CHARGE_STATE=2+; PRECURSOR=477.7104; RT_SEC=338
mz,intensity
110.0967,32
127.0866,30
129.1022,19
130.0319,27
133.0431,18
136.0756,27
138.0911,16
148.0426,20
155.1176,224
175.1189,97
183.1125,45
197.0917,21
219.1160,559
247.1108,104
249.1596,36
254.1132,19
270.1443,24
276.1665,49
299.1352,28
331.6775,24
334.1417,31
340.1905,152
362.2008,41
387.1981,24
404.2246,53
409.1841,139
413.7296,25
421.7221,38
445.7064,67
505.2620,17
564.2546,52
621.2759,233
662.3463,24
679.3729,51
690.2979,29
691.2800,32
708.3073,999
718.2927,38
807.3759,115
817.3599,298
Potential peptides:
  M(ox)VSGC(cam)QTR, probability 99%
Modified residues: oxidation on M1 and carbamidomethylation on C5
Intensity explained: 64%
Bonds covered: 7 of 7
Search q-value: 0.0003
Neutral mass: 953.406 Da
Order taken from the database: none
Annotated peaks: y6 at 708.3073; a2 at 219.1160; y5 at 621.2759; y7 at 807.3759; b2 at 247.1108; y1 at 175.1189; y3 at 404.2246; y4 at 564.2546; y2 at 276.1665; b2-64 at 183.1125; y6-17 at 691.2800; b3 at 334.1417; y6-18 at 690.2979; y3-17 at 387.1981; b3-64 at 270.1443; immonium C(cam) at 133.0431

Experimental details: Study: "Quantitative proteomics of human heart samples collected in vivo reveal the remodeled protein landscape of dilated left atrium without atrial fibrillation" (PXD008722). Source species: Homo sapiens. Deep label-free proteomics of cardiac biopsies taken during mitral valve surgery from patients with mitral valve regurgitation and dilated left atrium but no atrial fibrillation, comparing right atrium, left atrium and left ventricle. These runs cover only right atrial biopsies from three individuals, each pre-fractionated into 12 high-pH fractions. Sample conditions: material: right atrium biopsy; clinical group: mitral valve regurgitation; fraction: 11. Proteins were proteolysed with trypsin. The instrument was Q Exactive, and the fragmentation method was HCD.